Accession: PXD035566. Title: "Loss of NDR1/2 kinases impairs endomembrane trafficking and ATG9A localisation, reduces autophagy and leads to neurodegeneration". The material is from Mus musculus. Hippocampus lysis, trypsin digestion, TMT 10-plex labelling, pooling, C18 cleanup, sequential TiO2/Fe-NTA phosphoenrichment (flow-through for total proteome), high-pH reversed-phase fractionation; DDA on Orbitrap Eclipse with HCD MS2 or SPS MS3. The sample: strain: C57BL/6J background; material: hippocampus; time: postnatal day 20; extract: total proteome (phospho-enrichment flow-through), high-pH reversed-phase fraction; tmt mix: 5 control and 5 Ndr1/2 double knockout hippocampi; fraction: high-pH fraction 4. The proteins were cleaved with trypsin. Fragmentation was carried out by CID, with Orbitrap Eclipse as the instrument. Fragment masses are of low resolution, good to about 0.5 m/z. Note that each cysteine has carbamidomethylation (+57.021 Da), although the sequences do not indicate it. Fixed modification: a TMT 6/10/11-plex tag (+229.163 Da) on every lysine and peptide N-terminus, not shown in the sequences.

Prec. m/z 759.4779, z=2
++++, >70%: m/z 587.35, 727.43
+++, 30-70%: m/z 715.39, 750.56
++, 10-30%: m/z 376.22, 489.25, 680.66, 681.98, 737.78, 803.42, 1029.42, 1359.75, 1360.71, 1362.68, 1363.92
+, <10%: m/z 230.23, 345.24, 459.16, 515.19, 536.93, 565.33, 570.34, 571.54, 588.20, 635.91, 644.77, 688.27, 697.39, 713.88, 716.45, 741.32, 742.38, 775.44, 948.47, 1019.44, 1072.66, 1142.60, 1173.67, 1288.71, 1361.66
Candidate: DTKPELK - 99%
Chemical formula: C60[13C]12H123N12[15N]3O19 | Bond coverage: 5 of 6 | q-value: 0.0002 | Protein match: Microtubule-associated protein 1A (Map1a, Q9QYR6) | Position in protein: 451-457 | Taxon: Mus musculus | Precursor neutral mass: 1516.941 Da
Matched peaks:
345.24	b1
376.22	y1
489.25	y2
515.19	b5²⁺
536.93	y5²⁺
587.35	y6²⁺
697.39	y4-H2O
715.39	y4
716.45	y4 M+1
750.56	p-H2O²⁺
775.44	a3
803.42	b3
1029.42	b5
1072.66	y5
1142.60	b6
1173.67	y6